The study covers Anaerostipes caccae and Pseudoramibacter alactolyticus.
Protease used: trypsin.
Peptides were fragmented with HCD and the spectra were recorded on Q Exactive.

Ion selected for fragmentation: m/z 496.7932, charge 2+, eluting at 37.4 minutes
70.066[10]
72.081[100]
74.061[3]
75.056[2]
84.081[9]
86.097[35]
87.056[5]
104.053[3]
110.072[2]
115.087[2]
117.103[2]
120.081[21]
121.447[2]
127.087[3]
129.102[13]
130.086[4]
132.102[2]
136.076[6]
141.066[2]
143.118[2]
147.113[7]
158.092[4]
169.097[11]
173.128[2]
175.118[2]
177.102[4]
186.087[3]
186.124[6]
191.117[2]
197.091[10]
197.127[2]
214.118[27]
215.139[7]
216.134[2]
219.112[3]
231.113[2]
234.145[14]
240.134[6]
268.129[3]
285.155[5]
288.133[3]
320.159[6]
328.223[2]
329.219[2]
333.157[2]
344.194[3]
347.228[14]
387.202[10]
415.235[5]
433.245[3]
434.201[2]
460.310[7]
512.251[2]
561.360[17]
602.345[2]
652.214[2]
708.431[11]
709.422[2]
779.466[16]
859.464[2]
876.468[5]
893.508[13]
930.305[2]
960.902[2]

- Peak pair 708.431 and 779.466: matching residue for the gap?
  Gap 71.035: alanine (A), residue mass 71.037.

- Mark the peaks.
  147.113 (y(1)), 234.145 (y(2)), 347.228 (y(3)), 460.310 (y(4)), 561.360 (y(5)), 708.431 (y(6)), 779.466 (y(7)), 893.508 (y(8)), 214.118 (b(2)), 285.155 (b(3)), 129.102 (y(1)-18), 130.086 (y(1)-17), 216.134 (y(2)-18), 329.219 (y(3)-18), 197.091 (b(2)-17), 268.129 (b(3)-17), 186.124 (a(2)), 158.092 (int NA-28), 186.087 (int NA), 191.117 (int AF-28), 197.127 (int TL-18), 215.139 (int TL), 219.112 (int AF), 320.159 (int AFT), 328.223 (int TLL), 333.157 (int NAF), 433.245 (int AFTL), 434.201 (int NAFT), 72.081 (imm V), 74.061 (imm T), 84.081 (imm K-17), 86.097 (imm L/I), 87.056 (imm N), 120.081 (imm F)

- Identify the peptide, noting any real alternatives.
  VNAFTLLSK
Confidence in the match: very strong

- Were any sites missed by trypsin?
  It has none.

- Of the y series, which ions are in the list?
  y1, y2, y3, y4, y5, y6, y7 and y8.

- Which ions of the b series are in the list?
  b2 and b3.